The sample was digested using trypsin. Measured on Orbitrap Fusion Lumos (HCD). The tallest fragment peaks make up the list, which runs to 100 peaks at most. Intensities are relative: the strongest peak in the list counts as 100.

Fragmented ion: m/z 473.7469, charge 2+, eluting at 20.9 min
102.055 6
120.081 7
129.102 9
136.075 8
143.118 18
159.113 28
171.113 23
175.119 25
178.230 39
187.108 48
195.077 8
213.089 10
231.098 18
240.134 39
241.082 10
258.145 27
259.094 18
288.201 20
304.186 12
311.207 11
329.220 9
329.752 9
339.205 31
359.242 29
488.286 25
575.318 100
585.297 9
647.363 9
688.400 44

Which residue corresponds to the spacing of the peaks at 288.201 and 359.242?
The difference is 71.041, which corresponds to alanine (A), residue mass 71.037.

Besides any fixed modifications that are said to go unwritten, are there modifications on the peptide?
No, none to report.

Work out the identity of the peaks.
y1+ +R: 175.119
y2+ +L: 288.201
y3+ +A: 359.242
y4+ +E: 488.286
y5+ +S: 575.318
y6+ +L: 688.400
b2+ +EE: 259.094
b2-H2O+: 241.082
a1+: 102.055
a2+: 231.098

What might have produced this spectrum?
#1 EELSEALR - almost certain, 99%

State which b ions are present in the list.
b2.

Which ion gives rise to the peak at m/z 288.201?
For m/z 288.201, the assignment is y2+: the last 2 residues (LR), charge 1+.

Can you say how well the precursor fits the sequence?
Since the calculated m/z is 473.7456, the error works out to +2.7 ppm.